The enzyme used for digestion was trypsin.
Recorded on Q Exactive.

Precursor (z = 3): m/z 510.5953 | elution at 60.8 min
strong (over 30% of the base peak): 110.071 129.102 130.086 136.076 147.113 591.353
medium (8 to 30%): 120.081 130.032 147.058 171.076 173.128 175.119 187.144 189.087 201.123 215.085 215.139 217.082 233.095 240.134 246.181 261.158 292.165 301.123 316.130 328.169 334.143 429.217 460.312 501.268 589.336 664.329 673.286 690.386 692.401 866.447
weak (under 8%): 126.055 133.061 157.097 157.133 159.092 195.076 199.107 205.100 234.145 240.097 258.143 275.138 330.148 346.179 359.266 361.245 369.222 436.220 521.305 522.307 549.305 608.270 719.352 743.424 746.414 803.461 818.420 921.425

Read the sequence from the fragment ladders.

Neutral mass 1528.764 Da (precursor m/z 510.5953, 3+).

y ladder (C-terminus first), start = water + proton (19.018):
y1 147.113: +128.095 = K
y2 246.181: +99.068 = V
y3 359.266: +113.085 = L/I
y4 460.312: +101.046 = T
y5 591.353: +131.041 = M
y6 692.401: +101.048 = T
y ion 866.447: +174.046 = maybe S + S
Gap from the last y ion to MH+: 663.32 = a gap, left open

b ions read from the N-terminal end; the starting point is a proton (1.007):
b2 292.165: +291.158 = a gap, perhaps K + Y
b4 436.220: +144.055 = a gap, perhaps G + S
b5 549.305: +113.085 = L/I
b6 664.329: +115.024 = D

Partial sequence: {291.158}{144.055}LD{174.046}TMTLVK. Mass does not tell L from I, so L stands for either.

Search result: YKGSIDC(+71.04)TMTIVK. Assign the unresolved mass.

291.158 = YK (calculated 291.158)
144.055 = GS (calculated 144.053)
174.046 = C(+71.04) (calculated 174.046)
The whole peptide comes to 1528.763 Da, against 1528.764 measured.

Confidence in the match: 0.90
What each peak is:
ion	m/z
y1-H2O	129.102
y1-NH3	130.086
immonium Y	136.076
y1	147.113
int GSI-H2O	240.134
y2	246.181
int GSI	258.143
b2-NH3	275.138
b2	292.165
int TMT-H2O	316.130
int MTI-H2O	328.169
int TMT	334.143
int MTI	346.179
y3	359.266
b4	436.220
y4	460.312
a5	521.305
b5	549.305
y5	591.353
b6	664.329
y6	692.401
y7	866.447